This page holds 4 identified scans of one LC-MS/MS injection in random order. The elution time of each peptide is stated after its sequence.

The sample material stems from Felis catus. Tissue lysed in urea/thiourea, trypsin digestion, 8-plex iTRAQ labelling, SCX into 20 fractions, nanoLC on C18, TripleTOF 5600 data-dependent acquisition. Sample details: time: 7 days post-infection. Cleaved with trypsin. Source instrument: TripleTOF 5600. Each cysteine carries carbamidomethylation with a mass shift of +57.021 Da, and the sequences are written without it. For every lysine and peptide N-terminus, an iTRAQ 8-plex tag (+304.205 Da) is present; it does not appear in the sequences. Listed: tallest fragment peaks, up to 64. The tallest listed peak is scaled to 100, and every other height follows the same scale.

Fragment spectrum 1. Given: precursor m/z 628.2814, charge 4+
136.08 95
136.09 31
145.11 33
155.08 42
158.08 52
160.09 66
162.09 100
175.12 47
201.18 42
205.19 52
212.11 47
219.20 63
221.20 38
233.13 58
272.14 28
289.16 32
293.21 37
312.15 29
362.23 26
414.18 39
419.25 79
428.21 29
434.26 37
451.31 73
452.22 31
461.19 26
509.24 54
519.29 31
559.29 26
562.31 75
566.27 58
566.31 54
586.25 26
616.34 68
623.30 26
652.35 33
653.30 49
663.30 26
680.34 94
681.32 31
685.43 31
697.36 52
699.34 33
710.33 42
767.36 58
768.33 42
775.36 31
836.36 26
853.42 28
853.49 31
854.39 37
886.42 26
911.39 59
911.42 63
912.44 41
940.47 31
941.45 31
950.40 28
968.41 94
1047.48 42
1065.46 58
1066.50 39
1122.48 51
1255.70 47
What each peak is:
ion	m/z
y1 +R	175.12
y3 +GG	289.16
y4 +Y	452.22
y5 +G	509.24
y6 +G	566.27
y7 +S	653.30
y8 +G	710.33
y10 +SG	854.39
y11 +G	911.39
y12 +G	968.41
y13 +P	1065.46
y14 +G	1122.48
b1 +N	419.25
b3 +M[Oxidation]G	623.30
b4 +G	680.34
y3-17	272.14
y10-18	836.36
y12-18	950.40
b4-17	663.30
Y immonium	136.08
Suggested sequence: NM[Oxidation]GGPYGGGNYGPGGSGGSGGYGGR [almost certain]
RT (min): 19.4

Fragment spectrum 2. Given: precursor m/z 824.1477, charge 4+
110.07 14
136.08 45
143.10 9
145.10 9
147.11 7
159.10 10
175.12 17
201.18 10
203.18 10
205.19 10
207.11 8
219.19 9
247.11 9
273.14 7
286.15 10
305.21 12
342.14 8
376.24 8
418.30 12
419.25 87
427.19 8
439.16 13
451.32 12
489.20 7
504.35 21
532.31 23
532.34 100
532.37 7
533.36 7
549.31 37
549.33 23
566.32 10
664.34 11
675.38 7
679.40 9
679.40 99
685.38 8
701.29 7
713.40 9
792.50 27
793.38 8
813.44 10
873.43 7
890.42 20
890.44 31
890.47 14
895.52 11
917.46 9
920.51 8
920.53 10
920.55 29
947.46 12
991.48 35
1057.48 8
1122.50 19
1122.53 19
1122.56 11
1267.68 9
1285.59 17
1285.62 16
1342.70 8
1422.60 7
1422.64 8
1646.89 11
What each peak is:
ion	m/z
y1 +R	175.12
y4 +FVQ	549.31
y5 +D	664.34
y6 +E	793.38
y7 +P	890.44
y8 +T	991.48
y9 +M	1122.53
y10 +Y	1285.59
y11 +H	1422.64
b1 +N	419.25
b2 +I	532.34
b3 +F	679.40
b4 +L	792.50
b5 +Q	920.55
b9	1342.70
y2-17	286.15
a2	504.35
PEDF internal	489.20
H immonium	110.07
Y immonium	136.08
whole tag	305.21
Suggested sequence: NIFLQYASTEVDGEHYMTPEDFVQR [almost certain]
RT (min): 48.0

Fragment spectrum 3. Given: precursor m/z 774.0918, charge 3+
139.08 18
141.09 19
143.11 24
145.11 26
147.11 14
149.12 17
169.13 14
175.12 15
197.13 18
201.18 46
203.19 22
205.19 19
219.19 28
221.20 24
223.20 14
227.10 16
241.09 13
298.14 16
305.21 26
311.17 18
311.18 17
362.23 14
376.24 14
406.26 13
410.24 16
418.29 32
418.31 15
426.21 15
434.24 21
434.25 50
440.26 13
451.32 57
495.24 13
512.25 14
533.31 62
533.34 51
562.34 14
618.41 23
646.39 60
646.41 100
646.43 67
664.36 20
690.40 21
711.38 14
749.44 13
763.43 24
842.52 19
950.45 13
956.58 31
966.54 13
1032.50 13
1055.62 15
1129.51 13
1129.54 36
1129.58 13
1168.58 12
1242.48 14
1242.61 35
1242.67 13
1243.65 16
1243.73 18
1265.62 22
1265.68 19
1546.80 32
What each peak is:
ion	m/z
y1 +K	451.32
y7	1168.58
y8 +P	1265.62
b1 +E	434.25
b2 +V	533.31
b3 +I	646.41
b5 +PV	842.52
b6 +N	956.58
b7 +V	1055.62
a1	406.26
a3	618.41
PEA internal	298.14
PVNV internal	410.24
Suggested sequence: EVIPVNVPEAQEEMK [almost certain]
RT (min): 34.0

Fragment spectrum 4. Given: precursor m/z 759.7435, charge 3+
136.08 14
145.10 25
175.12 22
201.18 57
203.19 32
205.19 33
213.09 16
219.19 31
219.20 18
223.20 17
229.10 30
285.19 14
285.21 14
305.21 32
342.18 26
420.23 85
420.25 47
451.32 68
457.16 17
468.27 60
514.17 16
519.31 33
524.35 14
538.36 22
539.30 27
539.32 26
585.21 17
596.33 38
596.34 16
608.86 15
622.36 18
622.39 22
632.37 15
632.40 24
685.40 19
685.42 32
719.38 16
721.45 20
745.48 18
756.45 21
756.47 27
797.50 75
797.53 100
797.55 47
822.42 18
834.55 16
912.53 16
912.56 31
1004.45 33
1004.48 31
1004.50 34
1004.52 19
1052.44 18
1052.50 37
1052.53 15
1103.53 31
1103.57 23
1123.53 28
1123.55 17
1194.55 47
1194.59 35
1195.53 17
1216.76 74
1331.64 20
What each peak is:
ion	m/z
y1 +K	451.32
y2 +S	538.36
y3 +F	685.42
y4 +A	756.45
b1 +Y	468.27
b2 +A	539.32
b3 +G	596.33
b5 +PE	822.42
b7 +DD	1052.50
b8 +A	1123.53
b9 +A	1194.55
y11-18^2+	719.38
Y immonium	136.08
whole tag	305.21
Suggested sequence: YAGPEDDAAITLAFSK [almost certain]
RT (min): 40.8